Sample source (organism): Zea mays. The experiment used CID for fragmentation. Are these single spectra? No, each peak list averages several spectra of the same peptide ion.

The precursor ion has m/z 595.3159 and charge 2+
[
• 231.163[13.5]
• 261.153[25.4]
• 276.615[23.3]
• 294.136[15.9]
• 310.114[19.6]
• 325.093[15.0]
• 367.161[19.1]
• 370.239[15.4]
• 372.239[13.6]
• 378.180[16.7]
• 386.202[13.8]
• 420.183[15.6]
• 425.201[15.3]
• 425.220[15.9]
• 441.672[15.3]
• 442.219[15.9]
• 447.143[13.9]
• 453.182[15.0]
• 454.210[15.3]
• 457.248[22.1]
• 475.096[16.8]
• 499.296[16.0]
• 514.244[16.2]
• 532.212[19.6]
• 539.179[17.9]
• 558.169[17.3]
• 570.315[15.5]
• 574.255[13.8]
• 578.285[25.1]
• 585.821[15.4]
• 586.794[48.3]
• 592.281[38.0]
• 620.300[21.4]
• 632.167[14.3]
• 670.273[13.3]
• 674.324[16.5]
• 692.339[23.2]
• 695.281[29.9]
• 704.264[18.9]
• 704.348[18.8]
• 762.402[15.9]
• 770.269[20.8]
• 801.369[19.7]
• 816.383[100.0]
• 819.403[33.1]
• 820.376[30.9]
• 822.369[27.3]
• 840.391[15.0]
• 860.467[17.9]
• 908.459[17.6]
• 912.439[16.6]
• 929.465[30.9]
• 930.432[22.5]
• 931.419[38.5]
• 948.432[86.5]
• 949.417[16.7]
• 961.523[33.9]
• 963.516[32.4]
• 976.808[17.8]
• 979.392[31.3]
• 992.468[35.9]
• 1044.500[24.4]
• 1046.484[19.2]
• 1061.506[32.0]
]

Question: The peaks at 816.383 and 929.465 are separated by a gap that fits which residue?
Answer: Between the peaks lies a gap of 113.082, matching leucine or isoleucine (L/I), for which the residue mass is 113.084.

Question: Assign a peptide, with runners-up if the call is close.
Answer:
#1 KLQEAMDINK - 0.99

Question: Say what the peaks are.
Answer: y2 = 261.153, y5 = 620.300, y7 = 820.376, y8 = 948.432, y9 = 1061.506, b3 = 370.239, b5 = 570.315, b7 = 816.383, b8 = 929.465, y8-H2O = 930.432, y8-NH3 = 931.419, y9-NH3 = 1044.500, b8-NH3 = 912.439, prec-NH3^2+ = 586.794, int(LQEA) = 442.219, int(EAMD) = 447.143

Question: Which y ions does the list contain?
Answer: y2, y5, y7, y8 and y9.